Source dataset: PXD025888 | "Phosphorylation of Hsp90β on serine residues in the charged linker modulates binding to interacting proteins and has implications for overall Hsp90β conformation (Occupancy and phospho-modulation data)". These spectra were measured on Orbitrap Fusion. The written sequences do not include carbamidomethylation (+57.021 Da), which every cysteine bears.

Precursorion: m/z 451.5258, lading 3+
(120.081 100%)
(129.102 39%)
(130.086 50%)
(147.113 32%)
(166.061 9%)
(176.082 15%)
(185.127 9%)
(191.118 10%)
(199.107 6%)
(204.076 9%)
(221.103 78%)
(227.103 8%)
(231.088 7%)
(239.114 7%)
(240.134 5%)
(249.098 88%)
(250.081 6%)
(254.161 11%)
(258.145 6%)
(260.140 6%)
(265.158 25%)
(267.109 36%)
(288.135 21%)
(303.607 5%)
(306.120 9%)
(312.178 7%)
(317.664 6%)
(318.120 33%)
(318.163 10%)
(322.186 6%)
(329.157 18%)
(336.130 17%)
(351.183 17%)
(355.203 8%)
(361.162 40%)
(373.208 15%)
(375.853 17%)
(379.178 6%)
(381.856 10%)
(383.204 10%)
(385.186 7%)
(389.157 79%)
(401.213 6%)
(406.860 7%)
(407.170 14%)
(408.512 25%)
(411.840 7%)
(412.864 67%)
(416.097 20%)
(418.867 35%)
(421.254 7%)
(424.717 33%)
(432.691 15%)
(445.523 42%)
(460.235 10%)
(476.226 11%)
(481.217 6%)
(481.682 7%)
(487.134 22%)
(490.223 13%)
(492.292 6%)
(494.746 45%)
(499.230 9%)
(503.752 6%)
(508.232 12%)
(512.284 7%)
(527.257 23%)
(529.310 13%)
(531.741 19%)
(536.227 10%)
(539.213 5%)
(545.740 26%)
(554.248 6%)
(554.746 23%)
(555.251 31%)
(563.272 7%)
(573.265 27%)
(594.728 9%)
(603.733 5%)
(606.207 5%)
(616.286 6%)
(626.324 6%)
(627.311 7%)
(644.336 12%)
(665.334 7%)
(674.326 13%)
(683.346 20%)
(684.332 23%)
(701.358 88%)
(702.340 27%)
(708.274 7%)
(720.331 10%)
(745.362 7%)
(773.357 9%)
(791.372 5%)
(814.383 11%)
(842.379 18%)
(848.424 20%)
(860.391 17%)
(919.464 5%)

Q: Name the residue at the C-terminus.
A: K, that is, lysine.

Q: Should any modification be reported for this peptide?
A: Yes. To be listed: phosphorylation on S3.

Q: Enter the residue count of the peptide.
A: It has 11 residues.

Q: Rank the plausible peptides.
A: {"EHS[Phospho]AFGDRPEK": 0.99}

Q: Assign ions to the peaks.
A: immonium F (120.081) | y1-H2O (129.102) | y1-NH3 (130.086) | y1 (147.113) | int. PE-CO (199.107) | int. PE (227.103) | a2 (239.114) | b2-H2O (249.098) | int. RP (254.161) | y2-H2O (258.145) | y4^2+ (265.158) | b2 (267.109) | int. GDR (329.157) | b3-H3PO4 (336.130) | y6^2+ (351.183) | y3-H2O (355.203) | y3 (373.208) | int. RPE (383.204) | b4-H3PO4 (407.170) | y10^3+ (408.512) | b3-H2O (416.097) | p-H3PO4^3+ (418.867) | y7^2+ (424.717) | p-H2O^3+ (445.523) | y8^2+ (460.235) | int. FGDR (476.226) | b8-H2O^2+ (481.682) | b4-H2O (487.134) | b9-H3PO4^2+ (490.223) | y9-H3PO4^2+ (494.746) | y4-NH3 (512.284) | y4 (529.310) | b9^2+ (539.213) | b10-H3PO4^2+ (554.746) | b10-H3PO4^2+ iso1 (555.251) | y10-H3PO4^2+ (563.272) | b10-H2O^2+ (594.728) | b10^2+ (603.733) | y5-H2O (626.324) | y5-NH3 (627.311) | y5 (644.336) | y6-H2O (683.346) | y6-NH3 (684.332) | y6 (701.358) | y7 (848.424) | y8 (919.464)